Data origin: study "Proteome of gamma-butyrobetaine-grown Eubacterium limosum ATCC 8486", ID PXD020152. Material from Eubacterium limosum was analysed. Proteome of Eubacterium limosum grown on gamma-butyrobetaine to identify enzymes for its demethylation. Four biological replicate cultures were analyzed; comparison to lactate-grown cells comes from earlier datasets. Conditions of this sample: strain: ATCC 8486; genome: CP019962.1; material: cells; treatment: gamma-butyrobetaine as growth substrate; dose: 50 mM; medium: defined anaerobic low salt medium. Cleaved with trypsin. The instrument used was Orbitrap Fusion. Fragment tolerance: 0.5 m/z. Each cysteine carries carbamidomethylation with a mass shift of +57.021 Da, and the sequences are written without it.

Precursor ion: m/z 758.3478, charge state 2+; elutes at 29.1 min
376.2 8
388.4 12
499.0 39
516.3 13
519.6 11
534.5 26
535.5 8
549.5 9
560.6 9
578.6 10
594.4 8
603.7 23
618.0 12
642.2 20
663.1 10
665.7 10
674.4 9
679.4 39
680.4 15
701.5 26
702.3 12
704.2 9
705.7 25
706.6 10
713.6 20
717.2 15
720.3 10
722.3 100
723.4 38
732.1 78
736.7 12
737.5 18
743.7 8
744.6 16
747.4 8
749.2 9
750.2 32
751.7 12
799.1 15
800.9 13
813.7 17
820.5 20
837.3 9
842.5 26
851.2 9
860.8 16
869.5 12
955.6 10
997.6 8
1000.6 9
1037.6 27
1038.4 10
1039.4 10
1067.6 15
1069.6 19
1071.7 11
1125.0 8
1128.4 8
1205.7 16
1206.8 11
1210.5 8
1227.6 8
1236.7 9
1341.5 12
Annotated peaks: y3 (388.4) | y4 (516.3) | y5 (679.4) | y6 (842.5) | y7 (955.6) | b6 (674.4) | b7 (837.3) | b8 (1000.6) | b9 (1128.4) | b10 (1227.6) | b11 (1341.5) | b10-NH3 (1210.5) | prec-H2O 2+ (749.2) | prec-NH3 2+ (750.2) | y5 iso1 (680.4)
Rank 1: ANMEDLYYQVNR
Certainty: 0.99
Mods: none
Elemental formula: C65H98N18O22S
Monoisotopic mass: 1514.6824 Da
Intensity explained: 20%
Observed mass: 1514.681 Da
Order taken from the database: A1-D5